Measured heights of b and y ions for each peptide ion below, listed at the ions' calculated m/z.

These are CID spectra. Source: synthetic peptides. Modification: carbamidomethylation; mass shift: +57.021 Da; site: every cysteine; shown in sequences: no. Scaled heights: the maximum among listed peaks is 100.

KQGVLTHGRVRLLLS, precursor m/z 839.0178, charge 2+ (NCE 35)
257.161 1 b2
314.182 1 b3
332.218 1 y3
413.251 2 b4
428.790 1 y7++
445.302 1 y4
457.301 1 y8++
489.286 1 b9++
526.335 8 b5
576.354 3 y10++
601.403 11 y5
616.870 29 b11++
627.382 5 b6
632.896 6 y11++
673.412 10 b12++
682.430 10 y12++
700.472 16 y6
710.941 22 y13++
729.954 52 b13++
764.441 27 b7
774.970 23 y14++
786.496 100 b14++
821.463 90 b8
856.573 2 y7
913.594 7 y8
977.564 8 b9
1050.653 7 y9
1076.632 5 b10
1151.701 7 y10
1232.733 1 b11
1264.785 4 y11
1345.818 1 b12
1363.853 1 y12
1420.875 2 y13
1458.902 1 b13

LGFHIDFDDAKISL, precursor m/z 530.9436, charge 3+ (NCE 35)
171.113 2 b2
219.134 9 y2
228.124 1 b4++
266.179 1 y5++
318.181 1 b3
323.692 8 y6++
332.218 4 y3
342.179 10 b6++
381.206 9 y7++
415.713 8 b7++
454.740 19 y8++
455.240 19 b4
460.313 26 y4
473.227 85 b8++
512.253 3 y9++
530.740 1 b9++
531.350 1 y5
566.259 8 b10++
568.324 12 b5
568.795 12 y10++
630.306 11 b11++
637.325 3 y11++
646.377 61 y6
683.351 20 b6
686.848 20 b12++
710.859 24 y12++
730.364 100 b13++
739.370 52 y13++
761.404 23 y7
830.420 15 b7
908.472 4 y8
945.446 11 b8
1023.499 1 y9
1060.473 2 b9
1131.510 4 b10
1136.583 1 y10
1259.605 1 b11

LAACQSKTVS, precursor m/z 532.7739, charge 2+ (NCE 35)
185.128 3 b2
205.118 3 y2
256.166 2 b3
261.150 1 y5++
306.166 2 y3
325.179 1 y6++
380.195 5 b7++
405.195 2 y7++
416.196 6 b4
430.718 33 b8++
434.261 4 y4
440.713 8 y8++
476.232 4 y9++
480.253 100 b9++
521.293 8 y5
544.255 6 b5
631.287 6 b6
649.352 4 y6
759.382 11 b7
809.382 6 y7
860.429 31 b8
880.419 8 y8
951.456 1 y9
959.498 5 b9

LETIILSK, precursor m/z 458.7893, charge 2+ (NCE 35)
147.113 1 y1
234.145 4 y2
243.134 35 b2
287.202 1 y5++
337.726 1 y6++
344.182 4 b3
347.229 5 y3
402.247 1 y7++
570.350 2 b5
573.397 8 y5
674.445 100 y6
683.434 2 b6
770.466 1 b7
803.487 5 y7

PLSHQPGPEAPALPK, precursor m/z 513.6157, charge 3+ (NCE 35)
147.113 1 y1
179.128 1 y3++
211.144 4 b2
218.121 1 b4++
244.166 14 y2
263.173 4 y5++
282.150 11 b5++
298.176 4 b3
330.677 1 b6++
357.250 2 y3
359.188 20 b7++
363.213 1 y7++
411.740 33 y8++
428.287 3 y4
435.235 10 b4
440.250 3 y9++
472.235 10 b9++
488.777 100 y10++
507.754 36 b10++
525.340 19 y5
552.806 6 y11++
556.280 1 b11++
563.294 35 b5
591.799 12 b12++
596.377 13 y6
621.336 4 y12++
648.341 16 b13++
660.346 1 b6
664.852 44 y13++
696.867 1 b14++
717.368 16 b7
721.394 18 y14++
725.419 7 y7
814.421 1 b8
822.472 22 y8
879.493 5 y9
943.463 1 b9
976.546 11 y10
1014.500 3 b10
1104.605 1 y11
1182.590 1 b12
1295.674 1 b13

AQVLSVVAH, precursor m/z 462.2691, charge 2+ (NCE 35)
156.077 2 y1
200.103 59 b2
213.129 1 y4++
227.114 3 y2
299.171 46 b3
313.187 1 y6++
326.182 10 y3
362.721 1 y7++
412.255 20 b4
425.251 10 y4
426.751 5 y8++
499.287 5 b5
512.283 36 y5
598.356 3 b6
625.367 79 y6
697.424 2 b7
724.435 100 y7
768.461 1 b8
852.494 1 y8

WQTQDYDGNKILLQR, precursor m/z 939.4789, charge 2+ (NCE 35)
303.178 7 y2
315.145 12 b2
416.193 25 b3
416.262 25 y3
471.298 1 y8++
529.346 57 y4
544.251 3 b4
610.343 10 y10++
642.430 41 y5
659.278 14 b5
667.857 6 y11++
675.310 1 b11++
731.852 5 b12++
731.886 5 y12++
770.525 15 y6
782.410 100 y13++
788.394 3 b13++
822.342 3 b6
846.439 9 y14++
884.568 8 y7
941.589 10 y8
994.390 1 b8
1056.616 42 y9
1108.433 3 b9
1219.679 68 y10
1236.528 10 b10
1334.706 34 y11
1349.612 20 b11
1462.696 25 b12
1462.765 25 y12
1563.812 32 y13
1575.780 8 b13
1691.871 1 y14
1703.839 9 b14

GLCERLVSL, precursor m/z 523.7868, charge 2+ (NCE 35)
171.113 1 b2
219.134 47 y2
294.197 1 y5++
308.647 1 b5++
318.202 4 y3
331.143 3 b3
365.189 1 b6++
414.723 13 b7++
431.286 2 y4
438.734 27 y7++
458.239 34 b8++
460.186 2 b4
495.276 7 y8++
587.388 3 y5
616.287 3 b5
716.430 7 y6
729.371 10 b6
828.440 100 b7
876.461 7 y7
915.472 7 b8
989.545 1 y8

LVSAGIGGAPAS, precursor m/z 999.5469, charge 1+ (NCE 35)
300.192 1 b3
345.177 1 y4
371.229 1 b4
402.198 1 y5
428.250 1 b5
459.220 3 y6
541.334 5 b6
572.304 2 y7
598.356 2 b7
629.325 6 y8
655.377 5 b8
700.362 5 y9
726.414 100 b9
787.394 14 y10
823.467 3 b10
886.463 1 y11
894.504 34 b11

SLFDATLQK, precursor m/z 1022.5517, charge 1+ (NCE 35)
348.192 4 b3
388.255 38 y3
463.219 16 b4
489.303 51 y4
534.256 14 b5
560.340 100 y5
635.304 28 b6
675.367 40 y6
748.388 31 b7
822.436 50 y7
876.446 19 b8
935.520 3 y8

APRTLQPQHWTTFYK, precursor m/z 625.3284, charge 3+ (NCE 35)
229.126 1 y3++
270.169 3 b5++
310.176 11 y2
325.198 11 b3
330.174 1 y5++
334.198 4 b6++
382.724 9 b7++
423.213 4 y6++
426.246 3 b4
446.754 8 b8++
457.245 7 y3
491.743 27 y7++
515.283 48 b9++
539.330 23 b5
555.772 5 y8++
558.292 20 y4
604.298 100 y9++
608.323 47 b10++
658.847 9 b11++
659.340 36 y5
667.389 85 b6
668.328 27 y10++
709.370 10 b12++
724.870 1 y11++
764.441 6 b7
775.394 11 y12++
782.905 29 b13++
845.419 57 y6
853.444 5 y13++
864.436 66 b14++
892.500 35 b8
901.970 3 y14++
982.478 40 y7
1029.559 6 b9
1110.537 3 y8
1207.589 8 y9
1215.638 1 b10

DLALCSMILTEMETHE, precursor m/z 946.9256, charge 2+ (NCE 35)
285.119 3 y2
300.155 12 b3
386.167 6 y3
413.239 12 b4
495.216 1 y8++
515.210 18 y4
573.270 9 b5
617.278 2 y10++
646.250 41 y5
660.302 11 b6
740.809 6 y12++
775.293 46 y6
791.343 28 b7
797.352 26 y13++
832.870 16 y14++
873.399 70 b15++
876.340 100 y7
889.412 18 y15++
904.427 60 b8
989.424 88 y8
1017.511 48 b9
1102.509 52 y9
1118.558 28 b10
1233.549 27 y10
1247.601 17 b11
1320.581 33 y11
1378.641 15 b12
1480.612 43 y12
1507.684 5 b13
1593.696 9 y13
1608.732 3 b14
1664.733 2 y14

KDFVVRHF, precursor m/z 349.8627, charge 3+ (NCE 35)
166.086 30 y1
230.127 1 y3++
244.129 1 b2
245.637 1 b4++
279.661 3 y4++
295.171 2 b5++
303.145 2 y2
329.195 5 y5++
373.221 1 b6++
391.198 2 b3
402.729 13 y6++
441.751 75 b7++
459.246 8 y3
460.243 100 y7++
490.266 3 b4
558.315 8 y4
589.334 1 b5
657.383 3 y5
745.436 1 b6

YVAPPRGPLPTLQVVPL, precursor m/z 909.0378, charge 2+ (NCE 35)
263.139 1 b2
328.223 1 y3
334.176 1 b3
427.292 1 y4
431.229 1 b4
476.274 1 b9++
528.282 1 b5
555.350 1 y5
575.324 1 b11++
645.401 1 y12++
668.434 1 y6
684.383 1 b6
695.896 4 b13++
741.404 1 b7
742.453 15 y14++
745.430 25 b14++
769.482 1 y7
794.964 100 b15++
827.506 1 y16++
838.457 1 b8
843.490 3 b16++
866.535 2 y8
951.541 2 b9
1048.594 1 b10
1076.671 1 y10
1133.693 1 y11
1149.641 1 b11
1262.726 2 b12
1289.794 1 y12
1386.847 1 y13
1390.784 1 b13
1483.900 1 y14
1489.853 2 b14
1554.937 1 y15
1588.921 14 b15